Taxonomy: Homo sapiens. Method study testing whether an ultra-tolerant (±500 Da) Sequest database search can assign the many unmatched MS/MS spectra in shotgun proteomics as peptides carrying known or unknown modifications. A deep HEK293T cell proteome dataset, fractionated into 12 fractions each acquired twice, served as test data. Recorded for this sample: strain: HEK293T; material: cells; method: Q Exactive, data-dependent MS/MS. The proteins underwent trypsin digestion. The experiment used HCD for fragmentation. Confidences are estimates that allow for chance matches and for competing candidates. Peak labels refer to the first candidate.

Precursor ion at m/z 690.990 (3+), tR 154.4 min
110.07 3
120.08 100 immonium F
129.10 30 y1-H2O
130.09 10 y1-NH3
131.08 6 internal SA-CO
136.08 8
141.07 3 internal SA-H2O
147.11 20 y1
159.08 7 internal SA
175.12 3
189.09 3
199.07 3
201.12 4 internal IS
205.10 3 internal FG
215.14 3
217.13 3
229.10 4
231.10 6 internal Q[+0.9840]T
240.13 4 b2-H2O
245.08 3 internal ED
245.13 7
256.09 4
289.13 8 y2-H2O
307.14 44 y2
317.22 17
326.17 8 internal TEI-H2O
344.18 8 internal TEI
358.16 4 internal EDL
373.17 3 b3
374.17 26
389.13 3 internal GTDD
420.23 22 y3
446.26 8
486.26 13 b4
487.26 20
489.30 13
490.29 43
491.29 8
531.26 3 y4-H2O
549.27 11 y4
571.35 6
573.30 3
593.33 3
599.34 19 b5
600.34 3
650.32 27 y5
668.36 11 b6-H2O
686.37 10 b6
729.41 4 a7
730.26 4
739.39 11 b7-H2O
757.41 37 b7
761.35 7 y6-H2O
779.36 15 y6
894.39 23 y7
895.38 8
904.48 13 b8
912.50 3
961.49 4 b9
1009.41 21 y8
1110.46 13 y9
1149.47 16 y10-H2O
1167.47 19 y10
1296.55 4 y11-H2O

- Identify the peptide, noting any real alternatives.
  KEDLISAFGTDDQ[+0.9840]TEIC[+57.0215]K, almost certain

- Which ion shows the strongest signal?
  mz=120.08; ion=immonium F; description=the immonium ion of phenylalanine

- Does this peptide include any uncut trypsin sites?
  After K1; 1 in total.